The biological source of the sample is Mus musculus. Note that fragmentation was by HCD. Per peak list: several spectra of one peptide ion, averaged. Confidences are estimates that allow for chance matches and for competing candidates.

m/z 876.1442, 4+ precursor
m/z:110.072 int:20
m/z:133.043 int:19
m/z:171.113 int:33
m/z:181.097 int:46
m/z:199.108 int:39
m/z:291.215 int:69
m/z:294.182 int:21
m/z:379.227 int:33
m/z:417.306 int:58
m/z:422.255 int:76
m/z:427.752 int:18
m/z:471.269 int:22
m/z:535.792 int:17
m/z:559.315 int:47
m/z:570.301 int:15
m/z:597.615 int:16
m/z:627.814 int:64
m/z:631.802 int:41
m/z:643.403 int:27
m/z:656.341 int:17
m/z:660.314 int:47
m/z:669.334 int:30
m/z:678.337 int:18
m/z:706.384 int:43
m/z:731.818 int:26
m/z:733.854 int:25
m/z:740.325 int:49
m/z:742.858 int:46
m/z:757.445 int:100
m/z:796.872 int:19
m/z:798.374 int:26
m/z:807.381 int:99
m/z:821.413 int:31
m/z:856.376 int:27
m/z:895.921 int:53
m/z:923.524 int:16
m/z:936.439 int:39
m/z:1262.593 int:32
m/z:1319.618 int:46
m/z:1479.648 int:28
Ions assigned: 757.445 = b4, 807.381 = b12-98^2+, 422.255 = y2, 291.215 = y1, 627.814 = b9-98^2+, 417.306 = b1, 895.921 = y14^2+, 740.325 = y11^2+, 660.314 = y10^2+, 559.315 = y3, 1319.618 = y10, 181.097 = PT-18 internal, 742.858 = b11-98^2+, 706.384 = y4, 631.802 = y9^2+, 199.108 = PT internal, 936.439 = y6, 379.227 = b4^2+, 171.113 = PT-28 internal, 1262.593 = y9, 821.413 = y5, 1479.648 = y11, 856.376 = b12^2+, 643.403 = b3, 731.818 = y11-17^2+, 471.269 = b6^2+, 110.072 = imm(H), 796.872 = y12^2+, 133.043 = imm(C(cam)), 678.337 = b10-98^2+, 427.752 = b5^2+, 535.792 = b7^2+, 597.615 = y14^3+, 923.524 = b6-18, 570.301 = b8-98^2+
Shortlist:
#1 [iTRAQ4plex]-K[iTRAQ4plex]PENPSES[Phospho]DTEEPTIC[Carbamidomethyl]GPTQDDFHMK[iTRAQ4plex] | 0.95
Mods: an iTRAQ 4-plex tag on the N-terminus, an iTRAQ 4-plex tag on K1, phosphorylation on S8, carbamidomethylation on C16 and an iTRAQ 4-plex tag on K26
Chemical formula: C136[13C]9H226N36[15N]3O55PS2
Protein match: Protein SAAL1 (Saal1, Q9D2C2)
Residues: 369-394
Order not shown by the fragments: P2-E3, S8-E12, P13-T14, P18-Q20